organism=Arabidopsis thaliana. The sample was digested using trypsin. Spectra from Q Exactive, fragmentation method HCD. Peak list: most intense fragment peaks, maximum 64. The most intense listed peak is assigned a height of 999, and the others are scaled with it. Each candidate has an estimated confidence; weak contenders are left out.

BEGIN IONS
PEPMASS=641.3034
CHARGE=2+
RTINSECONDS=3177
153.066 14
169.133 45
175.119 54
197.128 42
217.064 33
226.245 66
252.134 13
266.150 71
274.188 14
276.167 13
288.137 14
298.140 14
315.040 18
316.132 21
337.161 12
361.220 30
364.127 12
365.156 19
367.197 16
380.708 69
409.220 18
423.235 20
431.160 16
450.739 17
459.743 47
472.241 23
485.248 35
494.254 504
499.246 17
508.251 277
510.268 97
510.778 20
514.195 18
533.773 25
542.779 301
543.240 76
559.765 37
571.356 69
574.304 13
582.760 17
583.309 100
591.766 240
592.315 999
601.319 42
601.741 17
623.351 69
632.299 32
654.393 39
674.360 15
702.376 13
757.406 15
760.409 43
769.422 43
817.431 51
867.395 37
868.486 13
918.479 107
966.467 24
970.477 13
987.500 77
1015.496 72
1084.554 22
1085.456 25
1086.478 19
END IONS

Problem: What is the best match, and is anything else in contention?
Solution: {"VPS[Phospho]TGHLSFTR": "very strong, 99%"}

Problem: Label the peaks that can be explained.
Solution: 169.133 [a2], 175.119 [y1], 197.128 [b2], 266.150 [b3-H3PO4], 276.167 [y2], 364.127 [b3], 367.197 [b4-H3PO4], 380.708 [y6^2+], 409.220 [y7^2+], 423.235 [y3], 450.739 [y8-H2O^2+], 459.743 [y8^2+], 485.248 [internal-HLSF], 494.254 [y9-H3PO4^2+], 510.268 [y4], 542.779 [y10-H3PO4^2+], 543.240 [y9^2+], 582.760 [y10-H2O^2+], 591.766 [y10^2+], 592.315 [precursor-H3PO4^2+], 623.351 [y5], 632.299 [precursor-H2O^2+], 674.360 [b7-H3PO4], 760.409 [y6], 817.431 [y7], 918.479 [y8], 987.500 [y9-H3PO4], 1084.554 [y10-H3PO4]

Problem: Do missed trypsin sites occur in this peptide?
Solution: No, none.

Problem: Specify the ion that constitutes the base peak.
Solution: Assignment for m/z 592.315: precursor-H3PO4^2+, i.e. the whole peptide after loss of phosphoric acid.